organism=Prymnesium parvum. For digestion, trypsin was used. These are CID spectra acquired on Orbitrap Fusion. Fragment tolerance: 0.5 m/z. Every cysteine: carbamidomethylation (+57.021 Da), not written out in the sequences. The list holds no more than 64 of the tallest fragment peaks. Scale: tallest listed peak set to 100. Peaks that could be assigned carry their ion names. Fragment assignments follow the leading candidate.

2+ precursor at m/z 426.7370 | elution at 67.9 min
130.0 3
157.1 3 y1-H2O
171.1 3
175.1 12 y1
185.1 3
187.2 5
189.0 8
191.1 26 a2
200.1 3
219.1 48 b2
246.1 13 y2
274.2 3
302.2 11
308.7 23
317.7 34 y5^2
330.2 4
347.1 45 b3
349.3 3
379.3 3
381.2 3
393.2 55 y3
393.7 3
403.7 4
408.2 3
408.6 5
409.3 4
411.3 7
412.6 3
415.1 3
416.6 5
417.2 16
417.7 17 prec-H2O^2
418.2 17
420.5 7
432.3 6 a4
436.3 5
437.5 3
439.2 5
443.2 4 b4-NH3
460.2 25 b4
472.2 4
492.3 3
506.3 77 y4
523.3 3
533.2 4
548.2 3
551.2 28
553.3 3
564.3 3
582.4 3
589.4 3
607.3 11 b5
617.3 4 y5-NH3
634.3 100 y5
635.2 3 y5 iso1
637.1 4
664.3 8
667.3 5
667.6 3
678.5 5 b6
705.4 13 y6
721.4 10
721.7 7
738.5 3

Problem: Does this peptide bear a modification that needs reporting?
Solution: No, nothing to report.

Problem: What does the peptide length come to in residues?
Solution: Residue count: 7.

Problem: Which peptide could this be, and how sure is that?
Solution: FAQLFAR
Confidence in the match: confident, 99%
Other contenders: nothing close

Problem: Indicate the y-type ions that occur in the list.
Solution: y1, y2, y3, y4, y5 and y6.

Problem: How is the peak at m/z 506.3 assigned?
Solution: The annotation at m/z 506.3 is y4, which stands for the last 4 residues (LFAR), charge 1+.

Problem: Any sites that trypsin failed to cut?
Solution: It has none.

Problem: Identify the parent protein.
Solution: Cwf19-like C-terminal domain-containing protein (AB1Y20_018549, A0AB34JS64), residues 16 to 22.